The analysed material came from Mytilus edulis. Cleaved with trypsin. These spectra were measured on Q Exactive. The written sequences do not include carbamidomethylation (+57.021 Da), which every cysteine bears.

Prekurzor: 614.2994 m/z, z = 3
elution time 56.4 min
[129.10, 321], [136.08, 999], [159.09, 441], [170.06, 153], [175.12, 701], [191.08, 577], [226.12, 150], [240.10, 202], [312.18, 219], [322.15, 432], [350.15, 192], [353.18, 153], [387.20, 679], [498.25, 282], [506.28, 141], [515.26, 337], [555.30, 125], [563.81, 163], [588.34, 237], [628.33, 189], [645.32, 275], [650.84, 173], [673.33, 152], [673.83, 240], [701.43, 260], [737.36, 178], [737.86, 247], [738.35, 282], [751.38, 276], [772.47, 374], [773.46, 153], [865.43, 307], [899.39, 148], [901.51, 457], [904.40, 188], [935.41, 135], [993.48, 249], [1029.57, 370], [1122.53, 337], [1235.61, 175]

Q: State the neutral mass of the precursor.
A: The m/z less the proton mass (1.00728), all multiplied by 3, is 1839.876 Da.

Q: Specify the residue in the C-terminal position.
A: It is arginine (R).

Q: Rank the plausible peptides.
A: YWQQIEQNHVQPDR (0.90)

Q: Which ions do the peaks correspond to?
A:
136.08: imm(Y)
159.09: imm(W)
175.12: y1
226.12: int. QP
322.15: a2
350.15: b2
387.20: y3
515.26: y4
673.33: y11-H2O^2+
673.83: y11-NH3^2+
737.36: y12-H2O^2+
737.86: y12-NH3^2+
738.35: y12-NH3^2+ isotope
751.38: y6
865.43: y7
993.48: y8
1122.53: y9
1235.61: y10

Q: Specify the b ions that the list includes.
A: b2.

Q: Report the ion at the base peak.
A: m/z 136.08 is identified as imm(Y), representing the immonium ion of tyrosine.

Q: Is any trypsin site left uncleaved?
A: No missed cleavages.